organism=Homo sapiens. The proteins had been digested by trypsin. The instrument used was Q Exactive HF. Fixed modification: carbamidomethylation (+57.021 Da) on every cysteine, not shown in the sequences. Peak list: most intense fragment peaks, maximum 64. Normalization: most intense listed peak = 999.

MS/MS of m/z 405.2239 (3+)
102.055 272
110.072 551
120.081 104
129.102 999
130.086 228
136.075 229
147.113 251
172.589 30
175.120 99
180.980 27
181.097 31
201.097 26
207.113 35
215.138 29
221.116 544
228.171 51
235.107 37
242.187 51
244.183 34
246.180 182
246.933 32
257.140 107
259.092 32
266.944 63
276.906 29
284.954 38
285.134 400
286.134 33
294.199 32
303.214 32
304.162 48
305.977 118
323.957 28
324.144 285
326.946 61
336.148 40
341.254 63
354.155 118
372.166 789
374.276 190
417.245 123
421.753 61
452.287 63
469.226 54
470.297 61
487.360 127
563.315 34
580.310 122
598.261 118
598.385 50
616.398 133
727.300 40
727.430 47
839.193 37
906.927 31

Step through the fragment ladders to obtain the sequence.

The precursor's neutral mass is 1212.650 Da, given m/z 405.2239 and charge 3+.

For the y series, read from the C-terminus and start from water plus a proton (19.018):
y1 147.113: +128.095 = K
y2 246.180: +99.067 = V
y3 374.276: +128.096 = K
y4 487.360: +113.084 = L/I
y5 616.398: +129.038 = E
Gap from the last y ion to MH+: 597.26 = a gap, not read here

b-ion series, N-terminus onward, starting at 1.007 (a proton):
b2 285.134: +284.127 = possibly F + H (order not shown)
b3 372.166: +87.032 = S
b5 598.261: +226.095 = possibly E + P (order not shown)
b6 727.300: +129.039 = E

From these steps alone: {284.127}S{226.095}ELKVK. Any L could be I.

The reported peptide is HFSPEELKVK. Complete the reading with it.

284.127: HF, 284.127 by calculation
226.095: PE, 226.095 by calculation
Total: 1212.650 Da calculated, 1212.650 Da from the precursor.

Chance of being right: 99%
Peaks accounted for: 147.113 y1, 246.180 y2, 374.276 y3, 487.360 y4, 244.183 y4^2, 616.398 y5, 421.753 y7^2, 285.134 b2, 372.166 b3, 598.261 b5, 727.300 b6, 129.102 y1-H2O, 130.086 y1-NH3, 228.171 y2-H2O, 598.385 y5-H2O, 727.430 y6-H2O, 354.155 b3-H2O, 257.140 a2, 207.113 FS-CO internal, 235.107 FS internal, 242.187 LK internal, 259.092 EE internal, 341.254 LKV internal, 469.226 PEEL internal, 470.297 ELKV internal, 102.055 imm(E), 110.072 imm(H), 120.081 imm(F)